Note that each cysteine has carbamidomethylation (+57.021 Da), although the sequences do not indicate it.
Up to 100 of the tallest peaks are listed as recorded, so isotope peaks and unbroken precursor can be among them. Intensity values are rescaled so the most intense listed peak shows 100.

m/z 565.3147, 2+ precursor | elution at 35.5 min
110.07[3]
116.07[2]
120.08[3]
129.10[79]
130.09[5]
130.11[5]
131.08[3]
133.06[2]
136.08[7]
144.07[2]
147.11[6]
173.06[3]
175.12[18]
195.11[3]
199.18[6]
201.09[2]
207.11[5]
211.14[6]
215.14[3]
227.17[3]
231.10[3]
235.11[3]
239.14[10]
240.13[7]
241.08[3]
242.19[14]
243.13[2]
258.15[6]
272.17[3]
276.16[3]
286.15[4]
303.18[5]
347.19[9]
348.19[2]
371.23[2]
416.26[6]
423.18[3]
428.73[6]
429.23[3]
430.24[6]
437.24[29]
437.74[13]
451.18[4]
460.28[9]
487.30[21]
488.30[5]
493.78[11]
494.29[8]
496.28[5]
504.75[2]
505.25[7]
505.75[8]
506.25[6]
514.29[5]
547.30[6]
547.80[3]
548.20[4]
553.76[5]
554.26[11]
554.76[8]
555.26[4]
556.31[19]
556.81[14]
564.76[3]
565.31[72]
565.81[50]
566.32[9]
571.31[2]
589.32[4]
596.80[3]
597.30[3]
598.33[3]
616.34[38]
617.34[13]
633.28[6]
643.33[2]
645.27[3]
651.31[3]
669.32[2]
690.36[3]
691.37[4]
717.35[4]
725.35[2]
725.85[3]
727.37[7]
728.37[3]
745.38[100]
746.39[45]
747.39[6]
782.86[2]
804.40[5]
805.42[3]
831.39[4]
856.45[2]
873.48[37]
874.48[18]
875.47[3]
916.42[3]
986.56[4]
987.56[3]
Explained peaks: 175.12 -> y1; 303.18 -> y2; 416.26 -> y3; 487.30 -> y4; 616.34 -> y5; 745.38 -> y6; 873.48 -> y7; 437.24 -> y7 2+; 986.56 -> y8; 493.78 -> y8 2+; 144.07 -> b1; 514.29 -> b4; 643.33 -> b5; 286.15 -> y2-NH3; 598.33 -> y5-H2O; 727.37 -> y6-H2O; 856.45 -> y7-NH3; 428.73 -> y7-NH3 2+; 239.14 -> b2-H2O; 496.28 -> b4-H2O; 116.07 -> a1; 556.31 -> parent-H2O 2+; 565.31 -> parent 2+; 201.09 -> int. EA; 240.13 -> int. KE-H2O; 242.19 -> int. LK; 258.15 -> int. KE; 371.23 -> int. LKE; 437.74 -> y7 2+ isotope; 488.30 -> y4 isotope; 494.29 -> y8 2+ isotope; 556.81 -> parent-H2O 2+ isotope; 565.81 -> parent 2+ isotope; 566.32 -> parent 2+ 2nd isotope; 617.34 -> y5 isotope; 728.37 -> y6-H2O isotope; 746.39 -> y6 isotope; 747.39 -> y6 2nd isotope; 874.48 -> y7 isotope
Best candidate: [Acetyl]-TLKEEALQR
How sure: 0.99
Mods: acetylation on the N-terminus; Theoretical neutral mass: 1128.6139 Da; Share of listed intensity explained: 66%; Backbone bonds with an ion: 8 of 8; Taxon: Homo sapiens; Observed mass: 1128.615 Da; Stretches of unproven order: none

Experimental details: The biological source of the sample is Homo sapiens. The peptides come from proteins digested with trypsin. Ions fragmented via HCD.